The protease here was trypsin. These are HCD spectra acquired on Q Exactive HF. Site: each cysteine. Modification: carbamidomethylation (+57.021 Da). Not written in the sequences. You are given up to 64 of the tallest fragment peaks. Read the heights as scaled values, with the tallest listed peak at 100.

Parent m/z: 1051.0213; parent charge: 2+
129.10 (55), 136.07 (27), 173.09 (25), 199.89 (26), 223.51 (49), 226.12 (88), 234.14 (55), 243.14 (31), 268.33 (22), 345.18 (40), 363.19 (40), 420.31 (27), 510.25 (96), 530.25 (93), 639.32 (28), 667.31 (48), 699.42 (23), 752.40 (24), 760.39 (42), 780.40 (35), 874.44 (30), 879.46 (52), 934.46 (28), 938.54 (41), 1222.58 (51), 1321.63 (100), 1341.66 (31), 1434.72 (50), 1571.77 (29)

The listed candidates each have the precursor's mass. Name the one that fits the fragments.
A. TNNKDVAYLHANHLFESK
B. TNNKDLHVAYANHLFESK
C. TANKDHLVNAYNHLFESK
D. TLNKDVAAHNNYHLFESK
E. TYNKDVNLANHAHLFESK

C: TANKDHLVNAYNHLFESK. The matched b and y ions number 7 for A, 7 for B, 16 for C, 6 for D and 6 for E.

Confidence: almost certain, 99%
Peaks accounted for: 129.10 y(1)-H2O, 136.07 immonium Y, 173.09 b(2), 234.14 y(2), 243.14 int(NK), 345.18 y(3)-H2O, 363.19 y(3), 510.25 y(4), 530.25 b(5), 639.32 a(6), 667.31 b(6), 752.40 a(7), 760.39 y(6), 780.40 b(7), 874.44 y(7), 879.46 b(8), 934.46 b(16)++, 1222.58 y(10), 1321.63 y(11), 1341.66 b(12), 1434.72 y(12), 1571.77 y(13)